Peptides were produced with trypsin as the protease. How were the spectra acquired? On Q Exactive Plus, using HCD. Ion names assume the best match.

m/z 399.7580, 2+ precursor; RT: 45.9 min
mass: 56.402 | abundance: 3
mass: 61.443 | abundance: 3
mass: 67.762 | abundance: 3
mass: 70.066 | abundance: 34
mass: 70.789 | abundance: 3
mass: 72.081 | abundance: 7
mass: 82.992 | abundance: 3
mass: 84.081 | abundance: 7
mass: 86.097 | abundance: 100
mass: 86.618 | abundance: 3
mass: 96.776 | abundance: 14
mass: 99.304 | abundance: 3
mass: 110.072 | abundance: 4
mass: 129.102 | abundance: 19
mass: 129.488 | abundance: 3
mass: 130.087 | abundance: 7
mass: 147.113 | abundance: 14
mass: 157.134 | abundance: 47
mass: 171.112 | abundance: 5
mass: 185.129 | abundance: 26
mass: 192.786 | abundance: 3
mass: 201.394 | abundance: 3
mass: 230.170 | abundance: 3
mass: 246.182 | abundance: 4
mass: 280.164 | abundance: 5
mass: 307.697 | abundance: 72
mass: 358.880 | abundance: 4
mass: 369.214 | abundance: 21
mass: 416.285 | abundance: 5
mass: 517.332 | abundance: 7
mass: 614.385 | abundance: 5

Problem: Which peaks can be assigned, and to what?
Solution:
147.113,y1
246.182,y2
416.285,y4
517.332,y5
614.385,y6
307.697,y6^2
185.129,b2
129.102,y1-H2O
130.087,y1-NH3
157.134,a2
171.112,internal-VA
369.214,internal-APTV
70.066,imm P
72.081,imm V
84.081,imm K-NH3
86.097,imm L/I

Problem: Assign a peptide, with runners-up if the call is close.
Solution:
1) IAPTVAVK: 99%

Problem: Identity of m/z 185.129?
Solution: The signal at m/z 185.129 is annotated b2: the first 2 residues (IA), charge 1+.